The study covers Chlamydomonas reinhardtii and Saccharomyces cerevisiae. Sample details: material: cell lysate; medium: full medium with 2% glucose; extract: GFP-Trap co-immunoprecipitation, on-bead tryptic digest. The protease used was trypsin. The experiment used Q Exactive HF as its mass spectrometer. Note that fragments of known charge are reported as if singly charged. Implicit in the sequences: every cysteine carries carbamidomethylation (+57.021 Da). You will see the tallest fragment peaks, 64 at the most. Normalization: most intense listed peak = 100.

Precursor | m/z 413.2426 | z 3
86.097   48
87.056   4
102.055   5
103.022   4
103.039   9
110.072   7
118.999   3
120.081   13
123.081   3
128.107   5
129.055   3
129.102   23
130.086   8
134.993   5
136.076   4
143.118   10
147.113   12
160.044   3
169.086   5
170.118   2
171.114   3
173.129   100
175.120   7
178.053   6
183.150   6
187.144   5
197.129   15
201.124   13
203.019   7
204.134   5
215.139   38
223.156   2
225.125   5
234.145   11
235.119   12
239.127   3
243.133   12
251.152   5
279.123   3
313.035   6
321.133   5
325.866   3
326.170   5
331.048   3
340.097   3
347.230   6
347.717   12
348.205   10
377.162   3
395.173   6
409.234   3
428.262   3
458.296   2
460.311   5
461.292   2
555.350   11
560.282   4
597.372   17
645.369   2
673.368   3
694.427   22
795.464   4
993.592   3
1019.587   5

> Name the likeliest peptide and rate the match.
SIELTPHIISK
Match confidence: 99%

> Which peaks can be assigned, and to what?
147.11 is y1 +K | 234.15 is y2 +S | 347.23 is y3 +I | 460.31 is y4 +I | 597.37 is y5 +H | 694.43 is y6 +P | 347.72 is y6^2 | 201.12 is b2 +SI | 129.10 is y1-H2O | 130.09 is y1-NH3 | 1019.59 is y9-H2O | 173.13 is a2 | 187.14 is int(LT-CO) | 197.13 is int(LT-H2O) | 215.14 is int(LT) | 223.16 is int(HI-CO) | 225.13 is int(IE-H2O) | 235.12 is int(PH) | 243.13 is int(IE) | 251.15 is int(HI) | 348.21 is int(PHI) | 86.10 is imm L/I | 102.06 is imm E | 110.07 is imm H

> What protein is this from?
Multifunctional protein URA2 (URA2, P07259, Saccharomyces cerevisiae), residues 2116 to 2126.

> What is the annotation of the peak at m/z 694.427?
The peak at m/z 694.427 comes from y6, that is, the last 6 residues (PHIISK), charge 1+.

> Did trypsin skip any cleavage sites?
No, none.

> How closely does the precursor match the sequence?
The calculated m/z is 413.2432, so the error is -1.5 ppm.